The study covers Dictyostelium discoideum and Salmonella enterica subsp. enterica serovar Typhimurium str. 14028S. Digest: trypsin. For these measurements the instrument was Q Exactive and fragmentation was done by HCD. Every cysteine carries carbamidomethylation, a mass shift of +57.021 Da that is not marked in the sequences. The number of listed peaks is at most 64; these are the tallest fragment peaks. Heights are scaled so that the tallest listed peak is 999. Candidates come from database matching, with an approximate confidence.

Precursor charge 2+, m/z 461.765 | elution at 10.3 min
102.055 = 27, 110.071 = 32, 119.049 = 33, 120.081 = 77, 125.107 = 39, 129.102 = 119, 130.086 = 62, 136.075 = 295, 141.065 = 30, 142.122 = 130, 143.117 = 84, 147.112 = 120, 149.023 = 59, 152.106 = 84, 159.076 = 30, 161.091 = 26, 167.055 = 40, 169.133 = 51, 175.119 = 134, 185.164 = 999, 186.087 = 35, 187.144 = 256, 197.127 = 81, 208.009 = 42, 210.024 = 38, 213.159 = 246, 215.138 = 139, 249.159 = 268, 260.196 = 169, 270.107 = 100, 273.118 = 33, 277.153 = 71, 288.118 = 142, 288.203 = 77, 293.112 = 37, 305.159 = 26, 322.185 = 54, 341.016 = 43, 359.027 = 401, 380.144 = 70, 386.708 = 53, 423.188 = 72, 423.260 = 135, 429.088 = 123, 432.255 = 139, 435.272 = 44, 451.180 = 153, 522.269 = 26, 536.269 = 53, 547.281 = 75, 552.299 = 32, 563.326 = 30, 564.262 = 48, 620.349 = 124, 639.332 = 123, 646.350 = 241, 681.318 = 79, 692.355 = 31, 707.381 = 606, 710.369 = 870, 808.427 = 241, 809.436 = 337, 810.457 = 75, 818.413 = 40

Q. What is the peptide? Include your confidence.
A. IVASEYLK (prob. 99%)

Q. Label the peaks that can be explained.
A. [(185.164, "a(2)"), (710.369, "y(6)"), (809.436, "y(7)"), (136.075, "immonium Y"), (213.159, "b(2)"), (260.196, "y(2)"), (451.180, "internal ASEY"), (288.118, "internal ASE"), (423.260, "y(3)"), (639.332, "y(5)"), (147.112, "y(1)"), (129.102, "y(1)-H2O"), (270.107, "internal ASE-H2O"), (380.144, "internal SEY"), (130.086, "y(1)-NH3"), (552.299, "y(4)"), (692.355, "y(6)-H2O"), (102.055, "immonium E")]

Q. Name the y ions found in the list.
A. y1, y2, y3, y4, y5, y6 and y7.

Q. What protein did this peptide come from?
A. Actin-related protein 2/3 complex subunit 4 (arcD, O96625, Dictyostelium discoideum), residues 159 to 166.

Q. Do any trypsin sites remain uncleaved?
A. Count: 0.

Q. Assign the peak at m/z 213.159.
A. m/z: 213.159 | Ion: b(2) | Description: the first 2 residues (IV), charge 1+